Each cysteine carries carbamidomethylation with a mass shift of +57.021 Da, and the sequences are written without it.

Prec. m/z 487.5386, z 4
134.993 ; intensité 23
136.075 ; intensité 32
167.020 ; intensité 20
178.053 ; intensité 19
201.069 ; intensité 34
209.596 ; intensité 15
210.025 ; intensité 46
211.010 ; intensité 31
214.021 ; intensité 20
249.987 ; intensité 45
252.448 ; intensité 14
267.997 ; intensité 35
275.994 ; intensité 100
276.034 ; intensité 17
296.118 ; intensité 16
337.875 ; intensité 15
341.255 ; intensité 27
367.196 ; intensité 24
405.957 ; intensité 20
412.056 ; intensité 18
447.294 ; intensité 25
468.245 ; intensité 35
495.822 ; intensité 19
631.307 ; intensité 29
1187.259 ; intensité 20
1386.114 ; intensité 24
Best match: KLVPVKEVPLNVYTYGK - 0.90
Modified residues: none | Calculated monoisotopic mass: 1946.1241 Da | Precursor mass error: +0.6 ppm | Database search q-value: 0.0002 | Neutral mass: 1946.125 Da
Annotated peaks:
136.075: Imm-Y
341.255: b3
367.196: y3
447.294: b8(2+)
468.245: y4
495.822: b9(2+)
631.307: y5

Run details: Species in the dataset: Leishmania tarentolae and Trypanosoma cruzi cruzi. For digestion, trypsin was used. Data were collected on Q Exactive.